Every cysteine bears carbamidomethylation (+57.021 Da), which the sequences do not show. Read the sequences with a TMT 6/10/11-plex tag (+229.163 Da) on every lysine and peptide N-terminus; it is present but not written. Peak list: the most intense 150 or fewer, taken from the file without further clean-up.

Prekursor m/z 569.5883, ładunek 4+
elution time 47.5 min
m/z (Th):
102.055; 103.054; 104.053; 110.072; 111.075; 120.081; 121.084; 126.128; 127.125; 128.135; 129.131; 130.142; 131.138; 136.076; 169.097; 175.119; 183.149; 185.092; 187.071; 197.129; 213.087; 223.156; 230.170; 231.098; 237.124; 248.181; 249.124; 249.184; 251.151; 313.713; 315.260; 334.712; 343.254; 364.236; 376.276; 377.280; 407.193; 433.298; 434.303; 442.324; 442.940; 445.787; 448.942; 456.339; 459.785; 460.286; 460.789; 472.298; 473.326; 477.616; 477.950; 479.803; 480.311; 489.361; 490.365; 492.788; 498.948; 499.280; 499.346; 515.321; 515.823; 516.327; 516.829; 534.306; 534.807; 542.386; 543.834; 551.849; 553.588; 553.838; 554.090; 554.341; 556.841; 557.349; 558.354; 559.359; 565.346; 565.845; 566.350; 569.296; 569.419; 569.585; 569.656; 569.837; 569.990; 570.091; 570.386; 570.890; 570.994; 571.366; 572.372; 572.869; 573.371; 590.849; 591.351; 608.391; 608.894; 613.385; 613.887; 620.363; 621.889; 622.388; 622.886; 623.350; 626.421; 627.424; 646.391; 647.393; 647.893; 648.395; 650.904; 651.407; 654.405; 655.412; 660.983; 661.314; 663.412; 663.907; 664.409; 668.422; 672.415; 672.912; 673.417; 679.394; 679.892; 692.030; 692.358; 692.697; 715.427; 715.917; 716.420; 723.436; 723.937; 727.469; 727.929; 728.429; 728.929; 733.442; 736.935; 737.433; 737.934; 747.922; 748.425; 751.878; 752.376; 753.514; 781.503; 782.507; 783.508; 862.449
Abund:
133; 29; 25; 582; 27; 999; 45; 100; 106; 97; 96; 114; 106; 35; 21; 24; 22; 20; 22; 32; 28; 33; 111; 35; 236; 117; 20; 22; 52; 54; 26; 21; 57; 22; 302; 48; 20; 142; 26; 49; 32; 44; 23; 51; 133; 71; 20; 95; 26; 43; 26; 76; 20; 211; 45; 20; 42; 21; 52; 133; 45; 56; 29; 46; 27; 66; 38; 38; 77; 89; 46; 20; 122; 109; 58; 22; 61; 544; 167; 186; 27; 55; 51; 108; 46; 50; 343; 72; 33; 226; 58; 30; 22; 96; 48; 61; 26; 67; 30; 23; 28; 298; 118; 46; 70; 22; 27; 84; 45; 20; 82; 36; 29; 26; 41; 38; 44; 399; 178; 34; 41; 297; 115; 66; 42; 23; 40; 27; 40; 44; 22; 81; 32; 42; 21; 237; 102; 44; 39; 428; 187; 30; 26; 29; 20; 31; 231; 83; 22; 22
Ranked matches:
- IEVPLHLLM(ox)EQTHLK, very strong, 99%
Mods: oxidation on M9; Molecular formula: C98[13C]8H177N23[15N]2O27S; Precursor error: +2.9 ppm; Intensity explained: 34%; Cleavages seen: 11 of 14; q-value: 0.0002
Annotated peaks:
imm. H: 110.072
y1: 376.276
b5: 781.503
b3: 571.366
y2: 489.361
imm. E: 102.055
b6 2+: 459.785
reporter ion: 130.142
intact tag: 230.170
precursor 4+ iso1: 569.837
reporter ion: 131.138
reporter ion: 127.125
reporter ion: 126.128
reporter ion: 128.135
reporter ion: 129.131
b2: 472.298
precursor-CH4SO 4+ iso1: 553.838
y9-CH4SO 2+: 647.393
b5 iso1: 782.507
precursor-CH4SO 4+: 553.588
b6 2+ iso1: 460.286
y3: 626.421
y9 2+: 679.394
b3 iso1: 572.372
b1: 343.254
precursor 4+: 569.585
y3 2+: 313.713
precursor 4+ iso2: 570.091
y1 iso1: 377.280
precursor-CH4SO 4+ iso2: 554.090
y2 iso1: 490.365
y9-CH4SO 2+ iso1: 647.893
y10-CH4SO 2+: 715.917
y9 2+ iso1: 679.892
y10 3+: 498.948
y4: 727.469
b4: 668.422
y10 2+: 747.922
imm. H iso1: 111.075
b9 2+: 646.391
y10 2+ iso1: 748.425
a1: 315.260
imm. M: 104.053
y4 2+: 364.236
b3 iso2: 573.371
b5 iso2: 783.508
y3 iso1: 627.424
y10-CH4SO 2+ iso1: 716.420
y10 3+ iso1: 499.280
precursor-CH4SO 4+ iso3: 554.341
b6 2+ iso2: 460.789
y6 2+: 492.788
y9-CH4SO 2+ iso2: 648.395

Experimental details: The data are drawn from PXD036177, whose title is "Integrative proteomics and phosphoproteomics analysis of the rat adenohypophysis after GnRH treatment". The origin of the sample is Rattus norvegicus. The study asks how gonadotropin-releasing hormone (GnRH) stimulation changes protein abundance and protein phosphorylation in the rat adenohypophysis, in relation to FSH synthesis and secretion. Male rats received a GnRH analog (gonadorelin) or served as negative controls, three pooled replicates per group. Samples were TMT-labelled, combined, fractionated by high-pH HPLC and analysed for the proteome and an IMAC-enriched phosphoproteome. Conditions of this sample: material: adenohypophysis; multiplexed conditions: negative control and GnRH (gonadorelin) treated. Proteins were proteolysed with trypsin. Data were collected with HCD fragmentation on Q Exactive HF.